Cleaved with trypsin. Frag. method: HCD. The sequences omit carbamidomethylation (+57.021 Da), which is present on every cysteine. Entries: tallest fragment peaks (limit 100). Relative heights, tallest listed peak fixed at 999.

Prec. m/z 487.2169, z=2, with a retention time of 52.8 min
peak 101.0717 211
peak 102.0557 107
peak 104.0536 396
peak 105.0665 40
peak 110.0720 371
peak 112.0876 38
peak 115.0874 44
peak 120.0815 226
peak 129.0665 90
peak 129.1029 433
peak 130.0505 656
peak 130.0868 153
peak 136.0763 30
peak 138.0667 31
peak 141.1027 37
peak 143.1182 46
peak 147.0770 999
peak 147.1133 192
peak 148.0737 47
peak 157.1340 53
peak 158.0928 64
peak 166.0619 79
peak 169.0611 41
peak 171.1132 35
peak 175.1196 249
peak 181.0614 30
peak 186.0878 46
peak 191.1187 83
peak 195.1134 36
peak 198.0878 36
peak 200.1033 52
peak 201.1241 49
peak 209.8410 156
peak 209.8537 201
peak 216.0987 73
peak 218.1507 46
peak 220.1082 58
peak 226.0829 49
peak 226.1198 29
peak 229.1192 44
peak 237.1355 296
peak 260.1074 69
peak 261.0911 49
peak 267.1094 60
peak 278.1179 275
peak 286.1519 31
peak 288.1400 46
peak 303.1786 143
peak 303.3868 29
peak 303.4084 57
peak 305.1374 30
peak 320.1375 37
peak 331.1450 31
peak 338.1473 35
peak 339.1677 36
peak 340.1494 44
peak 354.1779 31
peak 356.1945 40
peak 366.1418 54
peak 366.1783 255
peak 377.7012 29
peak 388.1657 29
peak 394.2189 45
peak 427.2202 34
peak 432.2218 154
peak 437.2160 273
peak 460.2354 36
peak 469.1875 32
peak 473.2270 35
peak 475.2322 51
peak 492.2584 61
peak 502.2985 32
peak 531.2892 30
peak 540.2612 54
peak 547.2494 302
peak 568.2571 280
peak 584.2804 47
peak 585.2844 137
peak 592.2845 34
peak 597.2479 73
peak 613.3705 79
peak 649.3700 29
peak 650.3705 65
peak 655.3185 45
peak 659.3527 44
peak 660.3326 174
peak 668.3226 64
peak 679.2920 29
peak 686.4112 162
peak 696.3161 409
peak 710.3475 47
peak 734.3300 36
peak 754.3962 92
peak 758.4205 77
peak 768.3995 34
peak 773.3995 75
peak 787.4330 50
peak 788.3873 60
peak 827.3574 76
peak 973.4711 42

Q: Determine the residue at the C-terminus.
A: Residue: glutamine (Q).

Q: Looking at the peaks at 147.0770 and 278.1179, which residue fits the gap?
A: The step is 131.0409; methionine (M) has residue mass 131.0405 and matches it.

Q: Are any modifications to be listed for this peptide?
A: No, nothing to report.

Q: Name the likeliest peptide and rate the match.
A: VHEAMQMQ
Assignment confidence: 0.99
Alternatives: none close

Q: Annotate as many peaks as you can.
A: {"147.0770": "y1+", "130.0505": "y1-NH3+", "696.3161": "b6+", "104.0536": "Imm-M", "110.0720": "Imm-H", "237.1355": "b2+", "568.2571": "b5+", "278.1179": "y2+", "437.2160": "b4+", "366.1783": "b3+", "101.0717": "Imm-Q", "102.0557": "Imm-E", "129.0665": "y1-H2O+", "827.3574": "b7+", "260.1074": "y2-H2O+", "668.3226": "a6+", "267.1094": "int. HE", "540.2612": "a5+", "261.0911": "y2-NH3+", "340.1494": "b6-NH3++", "320.1375": "int. HEA-H2O", "338.1473": "int. HEA", "469.1875": "int. HEAM", "331.1450": "int. AMQ", "679.2920": "b6-NH3+", "388.1657": "y3-H2O+"}